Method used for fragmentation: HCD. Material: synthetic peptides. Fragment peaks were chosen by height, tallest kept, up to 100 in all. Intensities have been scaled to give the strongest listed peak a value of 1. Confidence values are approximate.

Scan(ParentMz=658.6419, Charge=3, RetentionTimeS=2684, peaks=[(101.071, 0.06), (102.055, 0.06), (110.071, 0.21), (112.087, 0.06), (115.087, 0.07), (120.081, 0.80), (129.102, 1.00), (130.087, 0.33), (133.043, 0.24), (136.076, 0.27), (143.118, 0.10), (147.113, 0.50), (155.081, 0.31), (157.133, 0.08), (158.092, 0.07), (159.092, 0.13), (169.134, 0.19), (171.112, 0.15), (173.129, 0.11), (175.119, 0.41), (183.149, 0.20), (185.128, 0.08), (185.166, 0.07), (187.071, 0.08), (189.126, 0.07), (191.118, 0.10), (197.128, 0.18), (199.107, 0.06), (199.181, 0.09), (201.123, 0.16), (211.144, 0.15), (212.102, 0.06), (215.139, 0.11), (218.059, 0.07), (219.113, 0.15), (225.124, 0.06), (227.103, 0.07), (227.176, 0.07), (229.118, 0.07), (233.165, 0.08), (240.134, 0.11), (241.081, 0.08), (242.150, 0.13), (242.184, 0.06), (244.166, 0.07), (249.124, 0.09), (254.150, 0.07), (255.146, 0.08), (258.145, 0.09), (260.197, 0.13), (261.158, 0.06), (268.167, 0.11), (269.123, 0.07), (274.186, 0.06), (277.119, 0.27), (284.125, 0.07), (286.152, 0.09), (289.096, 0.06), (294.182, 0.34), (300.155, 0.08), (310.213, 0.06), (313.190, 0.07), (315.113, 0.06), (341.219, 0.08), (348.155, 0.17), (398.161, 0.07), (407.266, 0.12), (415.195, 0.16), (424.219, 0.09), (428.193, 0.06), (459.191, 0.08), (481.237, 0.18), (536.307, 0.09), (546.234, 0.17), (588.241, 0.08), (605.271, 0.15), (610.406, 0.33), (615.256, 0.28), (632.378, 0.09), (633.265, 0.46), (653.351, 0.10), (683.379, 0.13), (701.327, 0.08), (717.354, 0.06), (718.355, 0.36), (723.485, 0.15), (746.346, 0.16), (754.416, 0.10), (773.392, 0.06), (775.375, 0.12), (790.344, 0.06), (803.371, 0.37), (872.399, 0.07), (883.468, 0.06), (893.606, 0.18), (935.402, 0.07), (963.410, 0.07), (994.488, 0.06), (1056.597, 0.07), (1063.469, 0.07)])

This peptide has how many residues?
The peptide is 16 residues long.

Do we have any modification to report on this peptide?
Yes, record carbamidomethylation on C8.

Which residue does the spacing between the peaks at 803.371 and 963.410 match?
The spacing of 160.039 matches cysteine (C) with carbamidomethylation, whose residue mass is 160.031.

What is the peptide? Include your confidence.
* REEMSLGC[Carbamidomethyl]QEAFEIFK | near certain, 99%

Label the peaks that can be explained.
101.071: immonium Q, 102.055: immonium E, 112.087: immonium R-NH3, 120.081: immonium F, 129.102: y1-H2O, 130.087: y1-NH3, 133.043: immonium C(cam), 147.113: y1, 240.134: int SLG-H2O, 258.145: int SLG, 269.123: b2-NH3, 286.152: b2, 294.182: y2, 348.155: int EAF, 407.266: y3, 415.195: b3, 536.307: y4, 546.234: b4, 605.271: a5, 615.256: b5-H2O, 633.265: b5, 683.379: y5, 718.355: a6, 746.346: b6, 754.416: y6, 775.375: a7, 803.371: b7, 883.468: y7, 963.410: b8, 994.488: y8-NH3

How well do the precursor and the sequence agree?
From the calculated m/z, 658.6414, an error of +0.8 ppm follows.

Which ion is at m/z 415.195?
The identity of the m/z 415.195 peak is b3: the first 3 residues (REE), charge 1+.

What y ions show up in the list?
y1, y2, y3, y4, y5, y6 and y7.